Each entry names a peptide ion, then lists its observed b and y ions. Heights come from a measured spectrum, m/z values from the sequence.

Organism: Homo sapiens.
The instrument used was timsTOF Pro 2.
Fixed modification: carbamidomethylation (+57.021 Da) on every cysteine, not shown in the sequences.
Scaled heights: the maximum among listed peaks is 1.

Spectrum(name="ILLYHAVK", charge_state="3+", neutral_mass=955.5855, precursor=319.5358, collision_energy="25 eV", x=[309.1739,317.2183,365.7159,454.2773,617.3406,730.4246], int=[0.51,0.88,0.96,0.62,1.00,0.34], label=["y(5) 2+","y(3)","y(6) 2+","y(4)","y(5)","y(6)"])

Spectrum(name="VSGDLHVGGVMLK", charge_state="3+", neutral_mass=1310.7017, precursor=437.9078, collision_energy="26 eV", x=[244.1292,391.2374,420.7416,477.2837,526.7633,534.7972,563.3079,604.3487,606.8239,703.4171,708.3675,822.4105,840.4760,921.4789,1052.5193], int=[0.05,0.48,0.36,0.51,0.05,0.47,0.50,0.43,1.00,0.55,0.20,0.55,0.77,0.27,0.21], label=["b(3)","y(3)","y(8) 2+","y(9) 2+","b(11) 2+","y(10) 2+","y(11) 2+","y(6)","y(12) 2+","y(7)","b(7)","b(9)","y(8)","b(10)","b(11)"])

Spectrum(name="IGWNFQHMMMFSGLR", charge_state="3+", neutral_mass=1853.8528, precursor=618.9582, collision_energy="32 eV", x=[345.2245,357.1921,432.2565,442.2141,471.2350,507.7343,555.2563,579.3250,619.2856,692.8198,710.3654,746.3621,749.8412,755.8251,841.4059,842.8809,871.3916,883.4210,972.4464,1014.4614,1109.5052,1237.5638,1384.6323,1510.6428], int=[0.26,0.29,0.19,0.34,0.26,0.26,0.41,0.25,0.31,0.33,0.37,0.28,0.43,0.34,1.00,0.50,0.75,0.16,0.27,0.17,0.14,0.12,0.18,0.07], label=["y(3)","b(3)","y(4)","b(7) 2+","b(4)","b(8) 2+","y(9) 2+","y(5)","y(10) 2+","y(11) 2+","y(6)","b(6)","y(12) 2+","b(12) 2+","y(7)","y(13) 2+","y(14) 2+","b(7)","y(8)","b(8)","y(9)","y(10)","y(11)","b(12)"])

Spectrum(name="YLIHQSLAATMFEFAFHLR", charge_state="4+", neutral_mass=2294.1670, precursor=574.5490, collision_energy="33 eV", x=[288.2030,328.1818,395.7216,425.2619,460.2429,533.7771,572.3303,599.2973,643.3674,742.3882,790.4359,919.4785,997.5466,1066.5469,1197.5874], int=[0.79,1.00,0.97,0.50,0.82,0.69,0.74,0.54,0.72,0.54,0.86,0.32,0.23,0.71,0.07], label=["y(2)","b(5) 2+","y(6) 2+","y(3)","y(7) 2+","y(8) 2+","y(4)","y(9) 2+","y(5)","b(6)","y(6)","y(7)","b(9)","y(8)","y(9)"])

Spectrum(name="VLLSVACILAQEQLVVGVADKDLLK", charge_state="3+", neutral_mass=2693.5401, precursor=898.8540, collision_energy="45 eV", x=[326.2438,373.2809,413.2758,488.3079,512.3442,529.3162,583.3813,616.4028,731.4298,743.4120,802.4669,856.4961,863.4909,901.5353,920.0330,958.5568,976.5750,1040.6173,1056.5903,1057.6252,1092.1089,1141.6431,1156.6936,1185.1591,1241.7010,1269.7777,1397.8363,1425.7770,1526.8788], int=[0.71,0.45,0.25,0.45,0.27,0.50,0.18,0.55,0.36,0.48,0.26,0.21,0.37,0.40,0.27,0.29,0.62,0.27,0.31,0.42,1.00,0.38,0.38,0.34,0.57,0.51,0.34,0.23,0.16], label=["b(3)","y(3)","b(4)","y(4)","b(5)","y(10) 2+","b(6)","y(5)","y(6)","b(7)","y(7)","b(8)","y(16) 2+","y(8)","y(17) 2+","y(9)","y(18) 2+","b(10)","y(19) 2+","y(10)","y(20) 2+","y(21) 2+","y(11)","y(22) 2+","y(23) 2+","y(12)","y(13)","b(13)","y(14)"])